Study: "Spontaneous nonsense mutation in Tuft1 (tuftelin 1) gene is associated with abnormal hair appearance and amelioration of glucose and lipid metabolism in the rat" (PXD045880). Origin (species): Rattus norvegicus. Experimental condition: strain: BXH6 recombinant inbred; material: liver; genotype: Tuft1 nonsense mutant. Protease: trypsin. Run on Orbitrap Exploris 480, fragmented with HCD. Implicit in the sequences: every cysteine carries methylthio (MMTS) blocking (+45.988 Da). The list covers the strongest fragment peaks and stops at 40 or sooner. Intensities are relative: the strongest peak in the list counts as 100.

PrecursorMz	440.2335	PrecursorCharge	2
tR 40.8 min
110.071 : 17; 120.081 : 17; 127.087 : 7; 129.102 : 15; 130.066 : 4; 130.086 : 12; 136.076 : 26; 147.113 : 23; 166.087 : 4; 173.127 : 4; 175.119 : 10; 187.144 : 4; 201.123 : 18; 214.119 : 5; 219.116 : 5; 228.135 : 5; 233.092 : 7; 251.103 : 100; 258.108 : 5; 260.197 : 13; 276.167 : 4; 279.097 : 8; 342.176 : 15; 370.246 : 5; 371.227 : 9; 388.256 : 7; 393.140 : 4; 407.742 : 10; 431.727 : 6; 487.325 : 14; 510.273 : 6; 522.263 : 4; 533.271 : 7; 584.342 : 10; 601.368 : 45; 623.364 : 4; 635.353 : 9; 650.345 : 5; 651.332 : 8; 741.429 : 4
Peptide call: DYNVQIK
Confidence: confident, 99%
Could also be: nothing close
Theoretical neutral mass: 878.4498 Da | Precursor error: +3.0 ppm | Share of listed intensity explained: 65% | Backbone bonds with an ion: 5 of 6 | Protein: Vigilin (Hdlbp, Q9Z1A6)
Ions assigned: 251.103 = a2; 601.368 = y5; 136.076 = immonium Y; 147.113 = y1; 129.102 = y1-H2O; 342.176 = int NVQ; 487.325 = y4; 260.197 = y2; 130.086 = y1-NH3; 584.342 = y5-NH3; 371.227 = y3-NH3; 279.097 = b2; 388.256 = y3; 370.246 = y3-H2O; 214.119 = int NV; 228.135 = int VQ; 393.140 = b3